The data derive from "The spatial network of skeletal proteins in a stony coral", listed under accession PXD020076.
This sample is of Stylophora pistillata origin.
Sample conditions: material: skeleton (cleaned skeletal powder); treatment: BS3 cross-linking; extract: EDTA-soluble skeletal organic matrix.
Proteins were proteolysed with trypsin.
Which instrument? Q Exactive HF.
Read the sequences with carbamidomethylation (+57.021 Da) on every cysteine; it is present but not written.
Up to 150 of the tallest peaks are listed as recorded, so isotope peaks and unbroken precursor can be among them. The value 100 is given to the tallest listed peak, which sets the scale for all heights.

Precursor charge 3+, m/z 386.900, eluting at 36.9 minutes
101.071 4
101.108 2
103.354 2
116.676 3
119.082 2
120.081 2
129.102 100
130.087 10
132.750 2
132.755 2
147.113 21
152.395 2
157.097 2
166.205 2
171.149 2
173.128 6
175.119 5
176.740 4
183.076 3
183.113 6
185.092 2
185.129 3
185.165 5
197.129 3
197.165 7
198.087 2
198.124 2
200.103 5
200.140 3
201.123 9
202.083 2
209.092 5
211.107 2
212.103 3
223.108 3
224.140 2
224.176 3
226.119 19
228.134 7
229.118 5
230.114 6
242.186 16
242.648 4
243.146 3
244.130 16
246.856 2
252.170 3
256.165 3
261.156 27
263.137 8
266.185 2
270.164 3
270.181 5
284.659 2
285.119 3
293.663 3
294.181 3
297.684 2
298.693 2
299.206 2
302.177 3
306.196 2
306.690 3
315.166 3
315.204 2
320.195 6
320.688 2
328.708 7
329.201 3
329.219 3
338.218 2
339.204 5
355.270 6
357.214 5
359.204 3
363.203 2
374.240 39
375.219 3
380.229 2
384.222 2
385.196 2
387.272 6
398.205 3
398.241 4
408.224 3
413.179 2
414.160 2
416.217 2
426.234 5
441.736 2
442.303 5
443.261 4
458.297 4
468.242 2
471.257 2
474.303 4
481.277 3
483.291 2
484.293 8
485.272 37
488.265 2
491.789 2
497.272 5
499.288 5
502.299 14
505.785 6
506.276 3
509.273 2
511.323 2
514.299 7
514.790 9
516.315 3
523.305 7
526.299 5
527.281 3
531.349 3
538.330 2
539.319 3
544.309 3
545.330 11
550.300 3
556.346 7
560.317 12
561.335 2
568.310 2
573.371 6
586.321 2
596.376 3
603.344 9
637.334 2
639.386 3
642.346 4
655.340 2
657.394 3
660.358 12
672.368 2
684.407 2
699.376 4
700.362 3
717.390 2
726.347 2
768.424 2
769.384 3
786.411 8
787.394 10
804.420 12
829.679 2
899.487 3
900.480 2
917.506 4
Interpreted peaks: y1 +K at 147.113, y2 +N at 261.156, y3 +L at 374.240, y4 +Q at 502.299, y5 +T at 603.344, y5(2+) at 302.177, y6 +N at 717.390, y7 +S at 804.420, y8 +I at 917.506, b2 +VK[Methyl] at 242.186, b3 +I at 355.270, b4 +S at 442.303, b5 +N at 556.346, b6 +T at 657.394, b6(2+) at 329.201, y1-H2O at 129.102, y1-NH3 at 130.087, y2-H2O at 243.146, y2-NH3 at 244.130, y3-NH3 at 357.214, y4-NH3 at 485.272, y5-NH3 at 586.321, y5-NH3(2+) at 293.663, y6-H2O at 699.376, y6-NH3 at 700.362, y7-H2O at 786.411, y7-NH3 at 787.394, y8-H2O at 899.487, b2-H2O at 224.176, b5-H2O at 538.330, b5-NH3 at 539.319, b5-NH3(2+) at 270.164, b6-H2O at 639.386, b6-H2O(2+) at 320.195, b6-NH3(2+) at 320.688, b7-NH3 at 768.424, b7-H2O(2+) at 384.222, internal-IS-CO at 173.128, internal-IS-H2O at 183.113, internal-LN-CO at 200.140, internal-IS at 201.123, internal-SN at 202.083, internal-TQ-H2O at 212.103, internal-LN at 228.134, internal-TQ at 230.114, internal-ISN at 315.166, internal-ISNT at 416.217, immonium Q at 101.071, immonium K at 101.108
Sequence: VK[Methyl]ISNTQLNK - 80%
Neutral mass: 1157.678 Da